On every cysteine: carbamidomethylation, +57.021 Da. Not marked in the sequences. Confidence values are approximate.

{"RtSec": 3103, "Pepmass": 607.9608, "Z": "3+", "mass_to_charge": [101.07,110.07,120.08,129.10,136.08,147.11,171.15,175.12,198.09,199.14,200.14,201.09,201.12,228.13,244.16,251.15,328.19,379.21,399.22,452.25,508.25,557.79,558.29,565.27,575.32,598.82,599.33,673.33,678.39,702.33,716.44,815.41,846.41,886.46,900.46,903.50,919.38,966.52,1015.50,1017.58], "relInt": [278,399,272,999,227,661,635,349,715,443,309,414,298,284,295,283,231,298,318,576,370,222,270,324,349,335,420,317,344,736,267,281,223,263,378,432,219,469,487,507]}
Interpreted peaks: 147.11: y1, 678.39: y6, 903.50: y8, 452.25: y8++, 919.38: b8, 129.10: y1-H2O, 101.07: imm(Q)
Call: ASMKEEDQPQMTVSLK
Assignment confidence: 60%
Other contenders: none of these (prob. 40%)
Neutral mass: 1820.861 Da
Further peaks fit a co-eluting peptide: VVEAIHADFGR (2+), giving 175.12: y1, 199.14: b2, 328.19: b3, 379.21: y3, 399.22: b4, 565.27: y5, 702.33: y6, 815.41: y7, 886.46: y8, 1015.50: y9

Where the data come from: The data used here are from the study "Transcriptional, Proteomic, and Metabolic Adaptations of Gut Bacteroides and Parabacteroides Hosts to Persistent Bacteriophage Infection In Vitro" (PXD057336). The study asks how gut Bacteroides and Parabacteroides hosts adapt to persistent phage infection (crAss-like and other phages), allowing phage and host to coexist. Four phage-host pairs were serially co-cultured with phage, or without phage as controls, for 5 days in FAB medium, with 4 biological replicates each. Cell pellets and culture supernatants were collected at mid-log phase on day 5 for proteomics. Digestion: trypsin. Instrument = Orbitrap Exploris 480; fragmentation = HCD.